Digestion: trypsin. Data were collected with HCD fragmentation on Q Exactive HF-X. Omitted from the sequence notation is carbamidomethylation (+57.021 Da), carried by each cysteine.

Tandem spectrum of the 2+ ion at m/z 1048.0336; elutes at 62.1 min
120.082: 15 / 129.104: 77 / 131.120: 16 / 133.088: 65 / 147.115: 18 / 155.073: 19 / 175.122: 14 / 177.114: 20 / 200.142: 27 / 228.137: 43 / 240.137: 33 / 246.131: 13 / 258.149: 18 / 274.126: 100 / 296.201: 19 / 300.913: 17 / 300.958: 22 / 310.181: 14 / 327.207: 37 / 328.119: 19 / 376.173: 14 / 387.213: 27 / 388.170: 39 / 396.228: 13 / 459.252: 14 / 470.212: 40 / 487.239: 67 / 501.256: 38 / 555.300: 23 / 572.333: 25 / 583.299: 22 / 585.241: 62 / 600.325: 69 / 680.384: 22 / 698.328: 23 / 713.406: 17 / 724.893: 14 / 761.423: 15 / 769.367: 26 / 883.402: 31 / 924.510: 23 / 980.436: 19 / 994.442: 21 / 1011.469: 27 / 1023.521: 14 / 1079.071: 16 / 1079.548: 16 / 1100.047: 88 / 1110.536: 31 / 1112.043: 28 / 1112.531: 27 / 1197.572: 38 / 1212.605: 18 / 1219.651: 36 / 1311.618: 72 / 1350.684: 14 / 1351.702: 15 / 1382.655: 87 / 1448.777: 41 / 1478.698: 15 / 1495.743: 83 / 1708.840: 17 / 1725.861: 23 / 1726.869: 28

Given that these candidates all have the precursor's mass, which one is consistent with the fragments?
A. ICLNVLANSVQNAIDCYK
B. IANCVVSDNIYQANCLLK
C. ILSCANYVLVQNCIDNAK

A. Matched b and y ions: 19 for A, 1 for B and 1 for C.

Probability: 99%
Peaks accounted for:
mz,ion
129.104,y1-H2O
147.115,y1
200.142,LN-CO internal
228.137,LN internal
246.131,a2
274.126,b2
310.181,y2
327.207,LNV internal
387.213,b3
388.170,CLN internal
470.212,y3
487.239,CLNV internal
501.256,b4
572.333,a5
583.299,b5-NH3
585.241,y4
600.325,b5
698.328,y5
713.406,b6
769.367,y6
883.402,y7
994.442,y8-NH3
1011.469,y8
1110.536,y9
1197.572,y10
1311.618,y11
1382.655,y12
1495.743,y13
1708.840,y15